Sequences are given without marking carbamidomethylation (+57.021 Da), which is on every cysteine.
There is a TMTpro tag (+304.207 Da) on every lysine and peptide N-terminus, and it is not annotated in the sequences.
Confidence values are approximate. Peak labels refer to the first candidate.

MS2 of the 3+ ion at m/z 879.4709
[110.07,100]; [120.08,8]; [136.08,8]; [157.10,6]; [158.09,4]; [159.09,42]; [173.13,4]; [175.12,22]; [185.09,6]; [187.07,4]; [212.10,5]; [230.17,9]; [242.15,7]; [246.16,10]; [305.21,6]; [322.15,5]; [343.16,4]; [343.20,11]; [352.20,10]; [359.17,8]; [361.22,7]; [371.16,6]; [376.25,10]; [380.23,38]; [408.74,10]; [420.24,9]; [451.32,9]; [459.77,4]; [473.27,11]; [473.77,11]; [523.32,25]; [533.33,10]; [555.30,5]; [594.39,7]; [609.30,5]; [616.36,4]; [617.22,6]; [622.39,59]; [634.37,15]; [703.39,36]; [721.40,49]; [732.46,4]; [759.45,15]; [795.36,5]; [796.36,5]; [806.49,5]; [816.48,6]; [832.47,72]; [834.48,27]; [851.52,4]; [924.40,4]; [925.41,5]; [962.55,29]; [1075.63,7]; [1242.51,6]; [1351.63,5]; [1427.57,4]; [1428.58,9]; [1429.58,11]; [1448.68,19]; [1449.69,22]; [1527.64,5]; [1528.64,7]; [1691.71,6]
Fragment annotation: 120.08 Imm-F, 158.09 y1-NH3, 175.12 y1, 305.21 tag ion, 359.17 PNF internal, 361.22 y3, 371.16 PSGE internal, 420.24 b1, 533.33 b2, 616.36 b3-H2O, 617.22 PSGEMD internal, 634.37 b3, 703.39 b4-H2O, 721.40 b4, 806.49 a5, 816.48 b5-H2O, 832.47 y7, 834.48 b5, 962.55 b6, 1075.63 b7, 1351.63 y12, 1448.68 y13, 1449.69 y13 M+1
Peptide candidates:
  DLTSIQLLPSGEMDPNFISVR, 0.99
Modified residues: only the fixed ones; Chemical formula: C110[13C]7H191N27[15N]2O37S; Calculated monoisotopic mass: 2635.3852 Da; Precursor error: +2.2 ppm; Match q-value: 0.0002; Measured neutral mass: 2635.391 Da; Residues the ladder does not order: S10-D14, P15-I18, S19-V20
Likely also present: AFVHWYVGEGMEEGEFSEAR (3+, m/z 878.75): 246.16 y2, 523.32 b2, 609.30 y5, 622.39 b3, 759.45 b4, 795.36 y7, 924.40 y8, 1427.57 y13

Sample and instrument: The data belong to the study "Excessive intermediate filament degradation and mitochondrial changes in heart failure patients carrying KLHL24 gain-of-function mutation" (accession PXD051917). The sample was sourced from Homo sapiens. Proteins were proteolysed with trypsin. MS instrument: Orbitrap Exploris 480 | fragmentation: HCD.